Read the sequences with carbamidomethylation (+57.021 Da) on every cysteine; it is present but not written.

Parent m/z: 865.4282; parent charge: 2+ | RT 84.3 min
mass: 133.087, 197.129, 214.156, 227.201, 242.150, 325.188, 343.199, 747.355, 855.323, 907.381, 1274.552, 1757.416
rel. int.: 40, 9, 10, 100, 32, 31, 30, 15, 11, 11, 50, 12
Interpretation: QLTLPAAQCPDDSSVK - 0.90
Formula: C72H120N20O27S
Calculated mass: 1728.8352 Da
Mass error: +3.8 ppm
Share of listed intensity explained: 51%
Bond coverage: 5 of 15
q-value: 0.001
Neutral mass: 1728.842 Da
Residues whose order the peaks leave open: Q1-L2, P5-Q8, P10-K16
Marked peaks: 1274.552 y12 | 242.150 b2 | 325.188 b3-H2O | 343.199 b3 | 747.355 y7 | 907.381 y8 | 214.156 a2

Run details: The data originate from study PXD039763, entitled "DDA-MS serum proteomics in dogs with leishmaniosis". The specimen is from Canis lupus familiaris. Recorded for this sample: material: serum; extract: SCX elution 100 mM NH4HCO3. Proteolytic enzyme: trypsin. MS instrument: Q Exactive.